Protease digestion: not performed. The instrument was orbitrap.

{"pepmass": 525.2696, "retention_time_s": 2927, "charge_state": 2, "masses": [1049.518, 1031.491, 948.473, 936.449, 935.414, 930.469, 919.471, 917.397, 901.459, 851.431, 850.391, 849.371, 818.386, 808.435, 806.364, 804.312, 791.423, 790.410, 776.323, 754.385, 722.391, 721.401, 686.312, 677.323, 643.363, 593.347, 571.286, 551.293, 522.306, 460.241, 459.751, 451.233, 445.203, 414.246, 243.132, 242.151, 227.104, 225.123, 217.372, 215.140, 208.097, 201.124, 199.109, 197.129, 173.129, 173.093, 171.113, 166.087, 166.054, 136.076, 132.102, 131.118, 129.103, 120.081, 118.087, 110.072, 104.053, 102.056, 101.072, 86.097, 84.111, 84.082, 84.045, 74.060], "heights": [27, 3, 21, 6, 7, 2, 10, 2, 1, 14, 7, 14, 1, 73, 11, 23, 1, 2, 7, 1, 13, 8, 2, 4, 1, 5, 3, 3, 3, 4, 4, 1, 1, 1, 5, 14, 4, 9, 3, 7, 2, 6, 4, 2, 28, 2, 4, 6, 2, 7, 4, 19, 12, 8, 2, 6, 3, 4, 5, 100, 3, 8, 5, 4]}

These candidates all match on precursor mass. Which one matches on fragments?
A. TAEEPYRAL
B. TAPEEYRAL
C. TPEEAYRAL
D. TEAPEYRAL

Option: C; peptide: TPEEAYRAL.

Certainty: 99%
Matched peaks: y1 +L (132.102) | y4 +YRA (522.306) | y5 +A (593.347) | y6 +E (722.391) | y7 +E (851.431) | y8 +P (948.473) | b2 +TP (199.109) | y8-H2O (930.469) | a1 (74.060) | a2 (171.113) | imm. E-H2O (84.045) | imm. L/I (86.097) | imm. E (102.056) | imm. Y (136.076)